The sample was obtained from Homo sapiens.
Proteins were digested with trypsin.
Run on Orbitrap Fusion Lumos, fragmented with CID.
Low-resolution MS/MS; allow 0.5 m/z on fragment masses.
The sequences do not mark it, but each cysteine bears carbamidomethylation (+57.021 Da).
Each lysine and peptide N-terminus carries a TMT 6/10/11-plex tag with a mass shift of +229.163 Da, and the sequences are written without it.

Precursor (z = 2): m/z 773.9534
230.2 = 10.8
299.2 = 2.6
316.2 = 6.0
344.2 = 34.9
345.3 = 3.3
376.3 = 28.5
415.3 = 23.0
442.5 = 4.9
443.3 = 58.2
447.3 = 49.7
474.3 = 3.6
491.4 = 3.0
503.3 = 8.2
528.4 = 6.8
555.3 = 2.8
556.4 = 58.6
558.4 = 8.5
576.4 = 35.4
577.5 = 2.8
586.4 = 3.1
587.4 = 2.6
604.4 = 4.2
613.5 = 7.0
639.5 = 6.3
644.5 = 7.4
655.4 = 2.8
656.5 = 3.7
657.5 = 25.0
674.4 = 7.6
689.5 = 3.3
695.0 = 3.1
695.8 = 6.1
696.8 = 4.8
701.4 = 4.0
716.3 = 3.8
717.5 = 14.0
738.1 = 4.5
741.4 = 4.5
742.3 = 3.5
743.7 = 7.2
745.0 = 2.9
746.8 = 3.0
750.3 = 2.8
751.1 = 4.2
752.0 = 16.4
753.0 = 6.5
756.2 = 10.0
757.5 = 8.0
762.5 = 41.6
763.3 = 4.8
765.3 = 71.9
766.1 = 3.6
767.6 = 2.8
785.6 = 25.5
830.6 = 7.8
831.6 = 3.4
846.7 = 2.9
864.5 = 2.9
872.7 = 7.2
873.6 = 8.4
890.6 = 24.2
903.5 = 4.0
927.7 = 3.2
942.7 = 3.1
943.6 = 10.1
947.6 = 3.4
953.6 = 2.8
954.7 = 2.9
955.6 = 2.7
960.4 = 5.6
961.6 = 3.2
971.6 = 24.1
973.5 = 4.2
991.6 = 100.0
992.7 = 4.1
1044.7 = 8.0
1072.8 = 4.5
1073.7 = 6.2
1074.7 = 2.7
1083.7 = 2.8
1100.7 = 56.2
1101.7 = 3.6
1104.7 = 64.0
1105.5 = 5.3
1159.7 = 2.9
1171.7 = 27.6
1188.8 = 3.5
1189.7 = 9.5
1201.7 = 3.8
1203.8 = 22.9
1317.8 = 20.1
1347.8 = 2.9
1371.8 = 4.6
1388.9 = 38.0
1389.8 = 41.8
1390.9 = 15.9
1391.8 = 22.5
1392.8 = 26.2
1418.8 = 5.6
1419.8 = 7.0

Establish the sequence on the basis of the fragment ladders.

The 2+ precursor ion, m/z 773.9534, has neutral mass 1545.892 Da.

The y series is read from the C-terminus and starts from water plus a proton (19.018):
y1 376.3: +357.3 = K(+229.16)
y2 447.3: +71.0 = A
y3 576.4: +129.1 = E
y4 762.5: +186.1 = W
y5 890.6: +128.1 = Q
y6 991.6: +101.0 = T
y7 1104.7: +113.1 = L/I
y8 1203.8: +99.1 = V
The whole peptide (MH+) lies 343.1 above the last y ion, matching N with the terminal +229.16

In the b series, reading runs from the N-terminus and begins at a proton (1.007):
b1 344.2: +343.2 = N with the terminal +229.16
b2 443.3: +99.1 = V
b3 556.4: +113.1 = L/I
b4 657.5: +101.1 = T
b5 785.6: +128.1 = Q
b6 971.6: +186.0 = W
b7 1100.7: +129.1 = E
b8 1171.7: +71.0 = A
Spacing between the final b ion and MH+ minus water: 357.2 = K(+229.16)

The match is NVITQWEAK (calculated mass 1545.892 Da). The masses do not tell L from I, so that choice is not read from the ladders.

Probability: 99%
Peaks accounted for:
316.2 → a_1
344.2 → b_1
376.3 → y_1
415.3 → a_2
443.3 → b_2
447.3 → y_2
528.4 → a_3
556.4 → b_3
558.4 → y_3-H2O
576.4 → y_3
577.5 → y_3 13C
639.5 → b_4-H2O
657.5 → b_4
757.5 → a_5
762.5 → y_4
763.3 → y_4 13C
765.3 → parent-H2O²⁺
767.6 → b_5-H2O
785.6 → b_5
873.6 → y_5-NH3
890.6 → y_5
943.6 → a_6
953.6 → b_6-H2O
971.6 → b_6
973.5 → y_6-H2O
991.6 → y_6
992.7 → y_6 13C
1083.7 → b_7-NH3
1100.7 → b_7
1101.7 → b_7 13C
1104.7 → y_7
1105.5 → y_7 13C
1171.7 → b_8
1203.8 → y_8